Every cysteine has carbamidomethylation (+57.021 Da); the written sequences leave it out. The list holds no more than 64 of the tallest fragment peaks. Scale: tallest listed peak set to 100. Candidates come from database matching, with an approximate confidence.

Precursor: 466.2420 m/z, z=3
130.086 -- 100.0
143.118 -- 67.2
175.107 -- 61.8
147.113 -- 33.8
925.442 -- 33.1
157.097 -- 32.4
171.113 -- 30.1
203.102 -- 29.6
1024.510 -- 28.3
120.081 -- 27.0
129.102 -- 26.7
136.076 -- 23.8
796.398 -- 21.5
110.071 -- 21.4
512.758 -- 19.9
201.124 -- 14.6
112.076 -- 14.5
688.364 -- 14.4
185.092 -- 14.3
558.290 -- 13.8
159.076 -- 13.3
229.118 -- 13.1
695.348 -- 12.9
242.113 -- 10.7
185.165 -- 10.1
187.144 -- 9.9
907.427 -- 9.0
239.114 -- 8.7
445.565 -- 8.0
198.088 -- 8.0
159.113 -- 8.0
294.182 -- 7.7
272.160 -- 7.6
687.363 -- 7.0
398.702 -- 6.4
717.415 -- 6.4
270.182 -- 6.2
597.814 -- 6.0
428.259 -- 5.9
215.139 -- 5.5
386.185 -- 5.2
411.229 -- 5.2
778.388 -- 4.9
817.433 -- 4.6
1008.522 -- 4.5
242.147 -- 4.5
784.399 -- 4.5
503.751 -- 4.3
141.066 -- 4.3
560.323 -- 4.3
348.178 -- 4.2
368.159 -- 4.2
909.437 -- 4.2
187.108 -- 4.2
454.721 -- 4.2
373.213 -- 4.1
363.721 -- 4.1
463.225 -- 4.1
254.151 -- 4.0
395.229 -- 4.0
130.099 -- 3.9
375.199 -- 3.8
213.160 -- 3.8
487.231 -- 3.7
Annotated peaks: 147.113 -> y1; 294.182 -> y2; 395.229 -> y3; 695.348 -> y5; 348.178 -> y5^2+; 796.398 -> y6; 398.702 -> y6^2+; 925.442 -> y7; 463.225 -> y7^2+; 1024.510 -> y8; 512.758 -> y8^2+; 597.814 -> y10^2+; 203.102 -> b2; 129.102 -> y1-H2O; 130.086 -> y1-NH3; 778.388 -> y6-H2O; 907.427 -> y7-H2O; 503.751 -> y8-H2O^2+; 185.092 -> b2-H2O; 242.113 -> b3-H2O; 175.107 -> a2; 141.066 -> internal-TG-H2O; 143.118 -> internal-GI-CO; 159.076 -> internal-TG; 171.113 -> internal-GI; 185.165 -> internal-IV-CO; 201.124 -> internal-VE-CO; 213.160 -> internal-IV; 229.118 -> internal-VE; 254.151 -> internal-TGI-H2O; 270.182 -> internal-GIV; 272.160 -> internal-TGI; 110.071 -> Imm-H; 120.081 -> Imm-F
Potential peptides:
- TTGIVETH[Oxidation]FTFK (30%)
Measured neutral mass: 1395.704 Da

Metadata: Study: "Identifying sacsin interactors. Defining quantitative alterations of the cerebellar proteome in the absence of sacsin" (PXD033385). The study covers Homo sapiens and Mus musculus. The sample: strain: C57BL/6; material: cerebellum; genotype: Sacs knockout; extract: whole tissue lysate (8 M urea); method: Orbitrap Exploris 480. Peptides were generated by digestion with trypsin. The experiment used HCD for fragmentation.